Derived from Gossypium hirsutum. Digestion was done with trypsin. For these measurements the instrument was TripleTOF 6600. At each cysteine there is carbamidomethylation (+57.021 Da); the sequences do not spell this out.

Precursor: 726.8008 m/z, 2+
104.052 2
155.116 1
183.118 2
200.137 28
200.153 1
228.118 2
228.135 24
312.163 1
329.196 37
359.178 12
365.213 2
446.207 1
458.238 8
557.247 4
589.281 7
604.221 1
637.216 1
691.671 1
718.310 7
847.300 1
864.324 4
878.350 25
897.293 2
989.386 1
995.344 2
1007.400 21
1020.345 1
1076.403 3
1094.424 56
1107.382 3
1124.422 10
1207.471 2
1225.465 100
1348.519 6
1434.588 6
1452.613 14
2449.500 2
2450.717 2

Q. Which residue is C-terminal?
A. Arginine, symbol R.

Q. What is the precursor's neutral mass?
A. It is 1451.587 Da, since (m/z − 1.00728) × 2 gives that value.

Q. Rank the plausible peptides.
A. NIMSECEMEPGR (confidence 0.99)

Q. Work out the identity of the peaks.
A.
* 104.052 = immonium M
* 200.137 = a2
* 228.135 = b2
* 312.163 = y3-NH3
* 329.196 = y3
* 359.178 = b3
* 446.207 = b4
* 458.238 = y4
* 557.247 = b5-H2O
* 589.281 = y5
* 604.221 = y10-H2O(2+)
* 718.310 = y6
* 847.300 = b7-NH3
* 864.324 = b7
* 878.350 = y7
* 989.386 = y8-H2O
* 995.344 = b8
* 1007.400 = y8
* 1076.403 = y9-H2O
* 1094.424 = y9
* 1107.382 = b9-NH3
* 1124.422 = b9
* 1207.471 = y10-H2O
* 1225.465 = y10

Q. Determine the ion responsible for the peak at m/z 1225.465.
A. m/z 1225.465 is due to y10, that is, the last 10 residues (MSECEMEPGR), charge 1+.

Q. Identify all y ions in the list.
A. y3, y4, y5, y6, y7, y8, y9 and y10.

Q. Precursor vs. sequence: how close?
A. The theoretical value, m/z 726.7994, yields a relative error of +1.9 ppm.